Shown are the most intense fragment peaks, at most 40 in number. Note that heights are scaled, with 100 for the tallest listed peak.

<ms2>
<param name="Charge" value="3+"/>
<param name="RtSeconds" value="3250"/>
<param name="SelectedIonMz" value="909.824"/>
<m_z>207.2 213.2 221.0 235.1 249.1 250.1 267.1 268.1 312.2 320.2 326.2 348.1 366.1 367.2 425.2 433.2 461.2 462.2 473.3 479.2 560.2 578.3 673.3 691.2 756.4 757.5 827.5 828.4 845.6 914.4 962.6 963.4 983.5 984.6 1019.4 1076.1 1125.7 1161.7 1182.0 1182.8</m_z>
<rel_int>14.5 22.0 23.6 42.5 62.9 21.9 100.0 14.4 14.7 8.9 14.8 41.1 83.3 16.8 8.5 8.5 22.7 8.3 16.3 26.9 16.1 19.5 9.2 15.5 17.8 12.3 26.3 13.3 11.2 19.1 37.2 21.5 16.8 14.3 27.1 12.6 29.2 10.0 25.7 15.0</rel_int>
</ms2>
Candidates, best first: {"EHVLVILPHPDDESYGVAGLIALNR": "firm"}
Molecular formula: C123H195N33O37; Theoretical neutral mass: 2726.4392 Da; Matched intensity: 68%; Bonds covered: 12 of 24; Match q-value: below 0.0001; Taxon: Bacillus subtilis; Precursor neutral mass: 2726.450 Da; Residues whose order the peaks leave open: E1-H2, P10-Y15, G16-V17, G19-I21, A22-R25
Fragment matches: 249.1 -> b2-H2O; 267.1 -> b2; 348.1 -> b3-H2O; 366.1 -> b3; 367.2 -> b3 13C; 461.2 -> b4-H2O; 462.2 -> b4-H2O 13C; 473.3 -> y4; 479.2 -> b4; 560.2 -> b5-H2O; 578.3 -> b5; 691.2 -> b6; 756.4 -> y7; 827.5 -> y8; 828.4 -> y8 13C; 845.6 -> y16^2+; 914.4 -> y17^2+; 962.6 -> y18^2+; 983.5 -> y10; 1019.4 -> y19^2+; 1076.1 -> y20^2+; 1182.0 -> y22^2+

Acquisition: Species: Bacillus subtilis subsp. subtilis NCIB 3610 = ATCC 6051 = DSM 10. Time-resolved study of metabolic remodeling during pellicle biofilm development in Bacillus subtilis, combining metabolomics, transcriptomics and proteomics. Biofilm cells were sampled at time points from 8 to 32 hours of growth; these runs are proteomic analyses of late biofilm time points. The peptides result from digestion with trypsin. The peptide ions were fragmented by HCD. Fragment tolerance: 0.5 m/z.